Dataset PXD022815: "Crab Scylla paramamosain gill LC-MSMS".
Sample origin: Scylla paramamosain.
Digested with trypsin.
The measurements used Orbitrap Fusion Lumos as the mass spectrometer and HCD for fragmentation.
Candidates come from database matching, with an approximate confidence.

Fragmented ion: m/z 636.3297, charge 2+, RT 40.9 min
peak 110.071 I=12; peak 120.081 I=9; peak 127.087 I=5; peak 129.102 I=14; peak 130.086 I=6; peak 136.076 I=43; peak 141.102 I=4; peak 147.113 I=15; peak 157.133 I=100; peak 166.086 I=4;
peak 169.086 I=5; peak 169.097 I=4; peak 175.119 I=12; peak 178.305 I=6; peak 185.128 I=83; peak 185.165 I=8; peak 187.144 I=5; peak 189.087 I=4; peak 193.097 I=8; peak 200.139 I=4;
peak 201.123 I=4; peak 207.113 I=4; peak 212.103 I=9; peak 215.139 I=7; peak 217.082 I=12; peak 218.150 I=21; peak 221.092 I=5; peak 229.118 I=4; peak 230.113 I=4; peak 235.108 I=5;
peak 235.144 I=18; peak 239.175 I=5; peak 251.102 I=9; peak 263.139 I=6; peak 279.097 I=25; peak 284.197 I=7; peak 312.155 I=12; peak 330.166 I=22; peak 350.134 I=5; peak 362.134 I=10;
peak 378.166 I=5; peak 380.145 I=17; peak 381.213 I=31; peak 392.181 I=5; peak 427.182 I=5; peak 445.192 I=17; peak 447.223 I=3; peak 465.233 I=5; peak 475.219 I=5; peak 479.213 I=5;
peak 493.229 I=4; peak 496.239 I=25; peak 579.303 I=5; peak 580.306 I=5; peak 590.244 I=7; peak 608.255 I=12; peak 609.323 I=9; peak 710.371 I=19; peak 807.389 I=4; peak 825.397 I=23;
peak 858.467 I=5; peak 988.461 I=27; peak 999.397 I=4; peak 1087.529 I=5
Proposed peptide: ALVYDTLDYAK
Estimated confidence: 99%
Mods: none; Molecular formula: C59H90N12O19; Calculated monoisotopic mass: 1270.6445 Da; Precursor error: +0.3 ppm; Matched intensity: 81%; Protein: 40S ribosomal protein S24 (O3P69_011392, A0AAW0T5H8); Position in protein: 77-87; Protein's organism: Scylla paramamosain; Precursor neutral mass: 1270.645 Da; Cleavage: one end was not made by the enzyme; Order not fixed by the main ion series: A1-L2
Fragment annotation: y1 (147.113); y2 (218.150); y3 (381.213); y4 (496.239); y5 (609.323); y6 (710.371); y7 (825.397); y8 (988.461); y9 (1087.529); b2 (185.128); b3 (284.197); y1-H2O (129.102); y1-NH3 (130.086); y2-H2O (200.139); y2-NH3 (201.123); y4-NH3 (479.213); y7-H2O (807.389); a2 (157.133); int(TL-CO) (187.144); int(DT-CO) (189.087); int(YA-CO) (207.113); int(TL) (215.139); int(DT) (217.082); int(LD) (229.118); int(YA) (235.108); int(VY-CO) (235.144); int(YD-CO) (251.102); int(VY) (263.139); int(YD) (279.097); int(DTL-H2O) (312.155); int(DTL) (330.166); int(DYA) (350.134); int(YDT-H2O) (362.134); int(VYD) (378.166); int(YDT) (380.145); int(LDY) (392.181); int(DTLD) (445.192); int(YDTL) (493.229); Y immonium (136.076)